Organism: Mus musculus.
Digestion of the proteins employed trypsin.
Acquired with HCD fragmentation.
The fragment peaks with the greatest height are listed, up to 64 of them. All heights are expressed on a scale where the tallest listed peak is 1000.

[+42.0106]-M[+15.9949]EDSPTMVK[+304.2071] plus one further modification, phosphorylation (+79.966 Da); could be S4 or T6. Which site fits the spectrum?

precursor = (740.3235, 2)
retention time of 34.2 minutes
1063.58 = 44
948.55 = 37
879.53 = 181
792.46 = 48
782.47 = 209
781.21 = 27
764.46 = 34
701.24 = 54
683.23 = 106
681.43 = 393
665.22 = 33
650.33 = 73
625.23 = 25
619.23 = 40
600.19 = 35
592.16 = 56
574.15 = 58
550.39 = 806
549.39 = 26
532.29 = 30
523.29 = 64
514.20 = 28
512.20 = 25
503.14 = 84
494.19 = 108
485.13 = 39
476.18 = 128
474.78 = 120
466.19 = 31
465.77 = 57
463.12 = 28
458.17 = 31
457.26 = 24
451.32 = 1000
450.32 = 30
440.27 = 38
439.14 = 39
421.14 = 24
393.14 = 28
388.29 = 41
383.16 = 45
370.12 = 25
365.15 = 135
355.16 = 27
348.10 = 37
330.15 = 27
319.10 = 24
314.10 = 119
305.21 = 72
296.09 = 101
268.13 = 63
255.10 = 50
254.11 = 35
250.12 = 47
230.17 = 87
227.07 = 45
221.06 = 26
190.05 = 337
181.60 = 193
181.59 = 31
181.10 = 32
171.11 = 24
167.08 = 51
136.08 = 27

The modification lies on S4, hence [+42.0106]-M[+15.9949]EDS[+79.9663]PTMVK[+304.2071]. S4 fits y5++ at 440.27, y4 at 782.47 and y5 at 879.53; the alternative, T6, fails to.

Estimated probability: 0.99
Annotation:
b1	190.05
b2-CH4SO	255.10
tag ion	305.21
b2	319.10
internal PTM	330.15
b3-CH4SO	370.12
y5++	440.27
y1	451.32
y6-H3PO4++	474.78
b4-H3PO4	503.14
y7-H3PO4++	532.29
y2	550.39
b5-H3PO4	600.19
y3	681.43
b6-H3PO4	701.24
y4-H2O	764.46
b6-H2O	781.21
y4	782.47
y5	879.53
y6-H3PO4	948.55
y7-H3PO4	1063.58